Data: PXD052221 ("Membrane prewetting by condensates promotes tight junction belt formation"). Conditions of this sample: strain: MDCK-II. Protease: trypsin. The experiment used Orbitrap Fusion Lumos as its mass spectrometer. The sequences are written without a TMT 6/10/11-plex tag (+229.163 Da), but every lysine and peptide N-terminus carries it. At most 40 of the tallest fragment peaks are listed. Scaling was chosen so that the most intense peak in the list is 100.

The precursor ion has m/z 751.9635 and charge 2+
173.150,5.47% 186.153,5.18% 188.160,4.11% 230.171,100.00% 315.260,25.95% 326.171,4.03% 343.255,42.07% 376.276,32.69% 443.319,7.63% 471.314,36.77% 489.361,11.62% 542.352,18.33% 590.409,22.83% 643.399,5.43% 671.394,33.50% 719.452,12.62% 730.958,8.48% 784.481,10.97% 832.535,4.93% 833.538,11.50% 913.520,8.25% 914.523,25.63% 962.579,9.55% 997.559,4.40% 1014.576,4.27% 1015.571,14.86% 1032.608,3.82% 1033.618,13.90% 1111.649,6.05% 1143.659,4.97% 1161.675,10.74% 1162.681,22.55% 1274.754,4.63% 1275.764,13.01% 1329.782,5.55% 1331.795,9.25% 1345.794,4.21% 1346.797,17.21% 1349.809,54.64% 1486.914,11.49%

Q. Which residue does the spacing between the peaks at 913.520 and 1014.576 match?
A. Here the gap is 101.056, a match for threonine (T) with its residue mass of 101.048.

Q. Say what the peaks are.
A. cleaved tag at 230.171; b1 at 343.255; b2 at 471.314; b4 at 671.394; y1 at 376.276; a1 at 315.260; y3 at 590.409; b3 at 542.352; y4 at 719.452; y2 at 489.361; b5 at 784.481; b6 at 913.520; a2 at 443.319; a4 at 643.399; y5 at 832.535; b7 at 1014.576; y7 at 1032.608

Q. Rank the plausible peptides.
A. LQAEIETLK 99%